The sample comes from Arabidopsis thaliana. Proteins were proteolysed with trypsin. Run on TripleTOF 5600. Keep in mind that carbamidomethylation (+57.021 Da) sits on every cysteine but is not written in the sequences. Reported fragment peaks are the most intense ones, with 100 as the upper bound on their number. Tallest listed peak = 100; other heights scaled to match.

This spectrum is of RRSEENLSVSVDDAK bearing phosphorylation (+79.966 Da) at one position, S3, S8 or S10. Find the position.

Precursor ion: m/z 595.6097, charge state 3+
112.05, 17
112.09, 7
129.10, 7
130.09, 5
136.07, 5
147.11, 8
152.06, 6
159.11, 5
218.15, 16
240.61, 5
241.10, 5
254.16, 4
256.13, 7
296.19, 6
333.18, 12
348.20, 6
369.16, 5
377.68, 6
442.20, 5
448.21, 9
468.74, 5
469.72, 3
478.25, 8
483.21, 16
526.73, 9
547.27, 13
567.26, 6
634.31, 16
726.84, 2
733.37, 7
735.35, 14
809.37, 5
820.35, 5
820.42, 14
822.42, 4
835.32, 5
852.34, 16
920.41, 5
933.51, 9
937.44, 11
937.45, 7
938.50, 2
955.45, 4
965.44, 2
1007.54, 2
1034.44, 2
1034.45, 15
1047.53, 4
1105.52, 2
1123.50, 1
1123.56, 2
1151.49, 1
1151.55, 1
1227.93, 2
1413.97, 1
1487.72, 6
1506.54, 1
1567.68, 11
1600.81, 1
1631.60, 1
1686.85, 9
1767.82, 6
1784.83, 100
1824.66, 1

The modified site is S3, giving RRS[Phospho]EENLSVSVDDAK. S3 accounts for b7 2+ at 483.21, y8 at 820.42 and b6 at 852.34, which S8 cannot do. S3 accounts for b7 2+ at 483.21, y6 at 634.31 and b6 at 852.34, which S10 cannot do.

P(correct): 0.99
Explained peaks: 129.10 y1-H2O, 130.09 y1-NH3, 147.11 y1, 218.15 y2, 240.61 b3 2+, 333.18 y3, 377.68 b6-H3PO4 2+, 448.21 y4, 483.21 b7 2+, 526.73 b8 2+, 547.27 y5, 567.26 b9-H2O 2+, 634.31 y6, 733.37 y7, 735.35 b13-H3PO4 2+, 820.42 y8, 835.32 b6-NH3, 852.34 b6, 933.51 y9, 965.44 b7, 1034.44 b8-H2O, 1047.53 y10, 1567.68 b13, 1784.83 precursor